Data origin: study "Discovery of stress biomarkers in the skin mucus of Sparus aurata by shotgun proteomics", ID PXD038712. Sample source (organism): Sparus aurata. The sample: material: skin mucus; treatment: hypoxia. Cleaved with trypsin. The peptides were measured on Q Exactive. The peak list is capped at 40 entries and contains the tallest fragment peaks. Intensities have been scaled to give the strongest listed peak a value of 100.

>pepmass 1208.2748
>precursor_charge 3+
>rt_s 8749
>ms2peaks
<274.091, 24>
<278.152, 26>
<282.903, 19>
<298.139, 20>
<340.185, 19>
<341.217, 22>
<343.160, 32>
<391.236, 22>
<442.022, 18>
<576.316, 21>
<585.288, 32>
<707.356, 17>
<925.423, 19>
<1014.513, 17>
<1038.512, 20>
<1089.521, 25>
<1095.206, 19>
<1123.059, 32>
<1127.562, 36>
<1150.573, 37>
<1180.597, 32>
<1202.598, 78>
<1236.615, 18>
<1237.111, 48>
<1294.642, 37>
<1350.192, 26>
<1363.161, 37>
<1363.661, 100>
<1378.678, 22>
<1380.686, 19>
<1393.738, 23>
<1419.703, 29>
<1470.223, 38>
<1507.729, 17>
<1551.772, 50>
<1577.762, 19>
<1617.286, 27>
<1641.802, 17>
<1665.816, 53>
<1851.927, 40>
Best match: EIVQDVTLHDLDVANARPQGGQDILSMMGQLMK
Estimated confidence: high, 90%
Theoretical neutral mass: 3621.7953 Da
Explained intensity: 60%
Cleavages seen: 15 of 32
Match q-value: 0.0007
Species: Sparus aurata
Marked peaks: 278.152 [y2]; 341.217 [IVQ internal]; 343.160 [VQD internal]; 391.236 [y3]; 576.316 [y5]; 585.288 [b5]; 707.356 [y6]; 925.423 [y8]; 1038.512 [y9]; 1123.059 [y21^2+]; 1127.562 [y31^3+]; 1150.573 [b10]; 1202.598 [prec-NH3^3+]; 1236.615 [b23^2+]; 1237.111 [y23^2+]; 1294.642 [y24^2+]; 1363.161 [y25^2+]; 1363.661 [y25^2+ isotope]; 1378.678 [b12]; 1419.703 [y26^2+]; 1470.223 [y27^2+]